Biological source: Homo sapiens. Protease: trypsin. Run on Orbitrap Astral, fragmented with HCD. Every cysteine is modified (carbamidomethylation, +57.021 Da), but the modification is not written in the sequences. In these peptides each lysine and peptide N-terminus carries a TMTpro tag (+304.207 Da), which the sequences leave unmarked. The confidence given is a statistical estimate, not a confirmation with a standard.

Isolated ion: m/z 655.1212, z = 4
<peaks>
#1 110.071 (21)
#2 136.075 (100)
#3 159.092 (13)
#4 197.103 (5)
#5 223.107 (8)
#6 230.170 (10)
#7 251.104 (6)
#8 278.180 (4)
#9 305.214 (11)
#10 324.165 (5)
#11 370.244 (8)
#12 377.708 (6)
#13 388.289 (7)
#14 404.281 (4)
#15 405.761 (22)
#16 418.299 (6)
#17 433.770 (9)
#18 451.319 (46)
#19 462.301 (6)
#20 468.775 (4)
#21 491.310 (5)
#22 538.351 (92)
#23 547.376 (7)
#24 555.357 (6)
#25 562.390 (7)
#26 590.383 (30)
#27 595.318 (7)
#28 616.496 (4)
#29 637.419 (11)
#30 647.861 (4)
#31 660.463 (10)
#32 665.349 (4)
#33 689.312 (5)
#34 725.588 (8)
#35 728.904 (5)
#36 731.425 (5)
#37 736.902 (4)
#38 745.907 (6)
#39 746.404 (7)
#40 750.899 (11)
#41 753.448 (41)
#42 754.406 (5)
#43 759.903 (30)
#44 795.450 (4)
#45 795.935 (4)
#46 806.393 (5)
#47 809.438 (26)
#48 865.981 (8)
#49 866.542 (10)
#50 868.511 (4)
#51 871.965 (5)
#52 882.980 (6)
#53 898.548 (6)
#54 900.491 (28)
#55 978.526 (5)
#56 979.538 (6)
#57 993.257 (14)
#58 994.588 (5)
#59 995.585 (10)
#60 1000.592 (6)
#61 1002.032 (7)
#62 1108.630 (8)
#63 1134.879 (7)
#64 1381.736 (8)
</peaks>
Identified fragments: 110.071 = imm H, 136.075 = imm Y, 159.092 = imm W, 223.107 = int SY-CO, 251.104 = int SY, 305.214 = tag ion, 324.165 = int SHV, 404.281 = b1, 451.319 = y1, 491.310 = b2, 538.351 = y2, 562.390 = a3, 590.383 = b3, 637.419 = y3, 750.899 = b10-H2O^2, 753.448 = b4, 759.903 = b10^2, 809.438 = b11^2, 865.981 = b12^2, 900.491 = b13-H2O^2, 994.588 = b6, 1000.592 = y6, 1108.630 = b7, 1381.736 = b9
Sequence: VSVYLQNWSHVLSYVSK
How sure: 0.99
PTMs: only the fixed ones
Formula: C110[13C]14H191N25[15N]4O32
Explained intensity: 66%
Backbone bonds with an ion: 13 of 16
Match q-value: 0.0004
Taxon: Homo sapiens